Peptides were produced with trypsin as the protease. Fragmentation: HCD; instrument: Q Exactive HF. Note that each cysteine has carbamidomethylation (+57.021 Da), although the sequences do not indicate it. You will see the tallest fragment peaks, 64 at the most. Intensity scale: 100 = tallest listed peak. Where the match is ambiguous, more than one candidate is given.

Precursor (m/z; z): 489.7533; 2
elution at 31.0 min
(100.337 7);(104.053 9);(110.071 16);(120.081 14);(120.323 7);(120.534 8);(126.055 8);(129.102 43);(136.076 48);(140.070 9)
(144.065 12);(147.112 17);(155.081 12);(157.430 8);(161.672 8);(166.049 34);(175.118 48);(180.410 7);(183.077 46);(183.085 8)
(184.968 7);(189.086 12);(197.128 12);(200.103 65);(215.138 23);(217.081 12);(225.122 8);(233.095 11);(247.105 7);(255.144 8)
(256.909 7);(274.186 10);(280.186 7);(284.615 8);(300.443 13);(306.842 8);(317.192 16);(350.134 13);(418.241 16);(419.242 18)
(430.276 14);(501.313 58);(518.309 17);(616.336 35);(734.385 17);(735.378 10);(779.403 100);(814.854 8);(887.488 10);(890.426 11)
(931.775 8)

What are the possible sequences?
AQYDAIAAR, 0.99

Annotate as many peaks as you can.
immonium Y = 136.076; y1 = 175.118; b2-NH3 = 183.077; b2 = 200.103; y3 = 317.192; internal-YDA = 350.134; y4 = 430.276; y5 = 501.313; y6 = 616.336; y7 = 779.403; y8-NH3 = 890.426

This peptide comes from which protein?
Keratin, type II cytoskeletal 80 (Krt80, Q0VBK2), residues 257 to 265.